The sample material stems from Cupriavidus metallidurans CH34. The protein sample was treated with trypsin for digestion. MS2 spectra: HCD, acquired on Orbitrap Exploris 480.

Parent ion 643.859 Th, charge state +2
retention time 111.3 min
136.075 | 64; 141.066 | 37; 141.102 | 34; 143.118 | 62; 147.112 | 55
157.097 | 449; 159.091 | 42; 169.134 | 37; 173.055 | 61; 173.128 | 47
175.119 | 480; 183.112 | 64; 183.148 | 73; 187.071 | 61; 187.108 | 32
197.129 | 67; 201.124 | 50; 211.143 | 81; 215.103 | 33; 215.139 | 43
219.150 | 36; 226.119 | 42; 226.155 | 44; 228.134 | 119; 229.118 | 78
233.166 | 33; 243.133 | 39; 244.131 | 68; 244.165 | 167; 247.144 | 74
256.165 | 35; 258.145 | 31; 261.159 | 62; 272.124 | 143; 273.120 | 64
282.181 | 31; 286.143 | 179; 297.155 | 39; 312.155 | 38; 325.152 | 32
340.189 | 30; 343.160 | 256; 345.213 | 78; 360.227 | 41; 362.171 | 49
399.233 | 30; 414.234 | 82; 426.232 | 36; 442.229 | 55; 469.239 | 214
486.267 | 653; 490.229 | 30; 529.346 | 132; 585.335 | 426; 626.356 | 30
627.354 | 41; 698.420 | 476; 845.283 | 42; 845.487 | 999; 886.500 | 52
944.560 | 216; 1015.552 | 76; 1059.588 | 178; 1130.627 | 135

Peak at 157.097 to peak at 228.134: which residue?
Peak-to-peak difference 71.037; matches alanine (A), residue mass 71.037.

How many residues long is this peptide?
Number of residues: 12.

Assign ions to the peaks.
845.487 -> y7 | 486.267 -> y4 | 175.119 -> y1 | 698.420 -> y6 | 157.097 -> b2 | 585.335 -> y5 | 343.160 -> b4 | 944.560 -> y8 | 469.239 -> y4-NH3 | 1059.588 -> y9 | 1130.627 -> y10 | 228.134 -> b3 | 414.234 -> a5 | 247.144 -> internal VF | 197.129 -> internal VP | 273.120 -> y2-NH3 | 261.159 -> internal FL | 187.071 -> internal AD | 442.229 -> b5 | 362.171 -> internal DVF | 360.227 -> internal VFL | 312.155 -> internal PVD | 169.134 -> internal VP-CO | 219.150 -> internal VF-CO | 233.166 -> internal FL-CO | 215.103 -> internal DV | 187.108 -> internal DV-CO | 325.152 -> b4-H2O

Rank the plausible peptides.
GVADVFLVPVDR
Conf.: confident
Other candidates: none

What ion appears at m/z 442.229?
The signal at m/z 442.229 is annotated b5: the first 5 residues (GVADV), charge 1+.

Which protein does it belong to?
Isoquinoline 1-oxidoreductase subunit beta (iorB, Q1LQU5), residues 268 to 279.

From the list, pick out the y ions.
y1, y4, y5, y6, y7, y8, y9 and y10.